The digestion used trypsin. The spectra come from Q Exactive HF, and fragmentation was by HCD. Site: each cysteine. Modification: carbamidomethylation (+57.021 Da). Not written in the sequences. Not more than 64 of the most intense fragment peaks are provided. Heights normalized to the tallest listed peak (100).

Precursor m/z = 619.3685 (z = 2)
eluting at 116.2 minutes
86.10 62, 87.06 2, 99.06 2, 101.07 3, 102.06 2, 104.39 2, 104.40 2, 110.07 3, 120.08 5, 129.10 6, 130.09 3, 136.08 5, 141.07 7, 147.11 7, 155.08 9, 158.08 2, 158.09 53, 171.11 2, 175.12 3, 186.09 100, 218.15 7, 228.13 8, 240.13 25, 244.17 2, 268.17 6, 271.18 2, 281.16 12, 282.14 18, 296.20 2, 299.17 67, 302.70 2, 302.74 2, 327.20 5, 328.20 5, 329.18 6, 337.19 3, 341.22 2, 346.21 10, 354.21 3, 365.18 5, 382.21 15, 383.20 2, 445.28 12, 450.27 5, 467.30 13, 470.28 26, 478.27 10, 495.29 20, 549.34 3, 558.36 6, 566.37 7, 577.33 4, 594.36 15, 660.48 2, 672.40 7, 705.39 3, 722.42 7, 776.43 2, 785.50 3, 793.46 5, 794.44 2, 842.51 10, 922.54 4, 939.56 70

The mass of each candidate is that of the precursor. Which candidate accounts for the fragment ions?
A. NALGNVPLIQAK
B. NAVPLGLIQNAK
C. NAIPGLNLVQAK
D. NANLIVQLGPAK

NAIPGLNLVQAK, choice C. A count of matched b and y ions gives 7 for A, 5 for B, 13 for C and 3 for D.

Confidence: confident
Interpreted peaks: L/I immonium (86.10); a1 (87.06); Q immonium (101.07); y1-H2O (129.10); y1-NH3 (130.09); y1 (147.11); int(PG) (155.08); a2 (158.09); int(GL) (171.11); b2 (186.09); y2 (218.15); int(LN) (228.13); int(IPG) (268.17); a3 (271.18); b3-H2O (281.16); b3-NH3 (282.14); b3 (299.17); int(NLV) (327.20); y3-H2O (328.20); y3-NH3 (329.18); int(LNL) (341.22); y3 (346.21); int(PGLN) (382.21); y4 (445.28); y9(2+) (470.28); int(PGLNL) (495.29); y5 (558.36); int(PGLNLV) (594.36); y6 (672.40); b8-NH3 (776.43); y7 (785.50); b8 (793.46); y8 (842.51); y9-NH3 (922.54); y9 (939.56)